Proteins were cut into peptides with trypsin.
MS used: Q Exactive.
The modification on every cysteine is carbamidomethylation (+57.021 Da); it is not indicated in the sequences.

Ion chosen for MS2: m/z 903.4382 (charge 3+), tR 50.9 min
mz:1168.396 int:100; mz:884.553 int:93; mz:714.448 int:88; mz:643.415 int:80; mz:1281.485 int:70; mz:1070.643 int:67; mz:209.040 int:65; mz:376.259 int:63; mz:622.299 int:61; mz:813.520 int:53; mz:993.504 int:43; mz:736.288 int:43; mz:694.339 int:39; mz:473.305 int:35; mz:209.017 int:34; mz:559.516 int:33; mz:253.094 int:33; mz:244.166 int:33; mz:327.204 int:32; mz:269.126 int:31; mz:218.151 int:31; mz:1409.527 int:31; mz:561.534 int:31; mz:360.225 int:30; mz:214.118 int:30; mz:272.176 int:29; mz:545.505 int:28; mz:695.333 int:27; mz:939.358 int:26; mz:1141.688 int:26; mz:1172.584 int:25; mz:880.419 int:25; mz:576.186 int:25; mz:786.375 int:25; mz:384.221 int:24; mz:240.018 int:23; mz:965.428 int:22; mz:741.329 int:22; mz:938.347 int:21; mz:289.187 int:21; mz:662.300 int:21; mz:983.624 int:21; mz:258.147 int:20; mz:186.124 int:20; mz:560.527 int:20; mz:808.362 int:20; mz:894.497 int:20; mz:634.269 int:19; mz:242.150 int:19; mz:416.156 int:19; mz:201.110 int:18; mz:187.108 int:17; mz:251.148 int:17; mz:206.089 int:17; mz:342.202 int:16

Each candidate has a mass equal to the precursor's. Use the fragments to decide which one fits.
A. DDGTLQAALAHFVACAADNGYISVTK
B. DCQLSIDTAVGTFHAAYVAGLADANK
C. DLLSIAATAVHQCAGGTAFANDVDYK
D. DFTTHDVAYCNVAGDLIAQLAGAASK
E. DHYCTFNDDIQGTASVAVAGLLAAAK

Final answer: E, DHYCTFNDDIQGTASVAVAGLLAAAK. Matched b and y ion counts: 1 for A, 0 for B, 1 for C, 0 for D and 18 for E.

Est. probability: 99%
Assigned peaks:
ion	m/z
b9	1168.396
y10	884.553
y8	714.448
y7	643.415
b10	1281.485
y12	1070.643
y9	813.520
y5	473.305
b2	253.094
internal LAAA	327.204
y2	218.151
b11	1409.527
y4	360.225
internal AAA	214.118
y13	1141.688
b4	576.186
b7	938.347
y3	289.187
y11	983.624
internal ASV	258.147
internal IQ	242.150
b3	416.156
internal SV	187.108